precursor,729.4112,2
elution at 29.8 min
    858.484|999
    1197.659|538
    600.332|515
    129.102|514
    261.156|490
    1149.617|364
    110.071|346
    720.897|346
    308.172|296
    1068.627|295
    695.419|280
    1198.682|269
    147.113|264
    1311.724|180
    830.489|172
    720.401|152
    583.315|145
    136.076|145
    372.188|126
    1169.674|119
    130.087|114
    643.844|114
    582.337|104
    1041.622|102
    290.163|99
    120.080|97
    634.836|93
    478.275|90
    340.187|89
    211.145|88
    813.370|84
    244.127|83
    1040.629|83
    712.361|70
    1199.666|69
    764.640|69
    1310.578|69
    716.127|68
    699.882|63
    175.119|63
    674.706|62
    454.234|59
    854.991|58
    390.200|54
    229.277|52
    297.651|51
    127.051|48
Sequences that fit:
1. RPSQLLYPLENK [very high, 99%]
Mass error: +2.8 ppm
Matched intensity: 70%
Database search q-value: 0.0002
Source protein: rRNA N(6)-adenosine-methyltransferase ZCCHC4 (ZCCHC4, Q9H5U6)
Observed mass: 1456.808 Da
Interpreted peaks:
858.484: b7
1197.659: b10
600.332: y5
129.102: y1-H2O
261.156: y2
720.897: precursor-NH3 2+
1068.627: b9
695.419: b6
147.113: y1
1311.724: b11
830.489: a7
720.401: precursor-H2O 2+
583.315: y5-NH3
136.076: immonium Y
372.188: y3-H2O
1169.674: a10
130.087: y1-NH3
582.337: b5
478.275: b8 2+
340.187: internal PLE
211.145: internal PL
244.127: y2-NH3
1040.629: a9
454.234: internal PLEN
390.200: y3

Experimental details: Sample from Homo sapiens. Recorded for this sample: material: cell lysate affinity pull-down. Digestion protease: trypsin. How were the spectra acquired? On Q Exactive Plus, using HCD.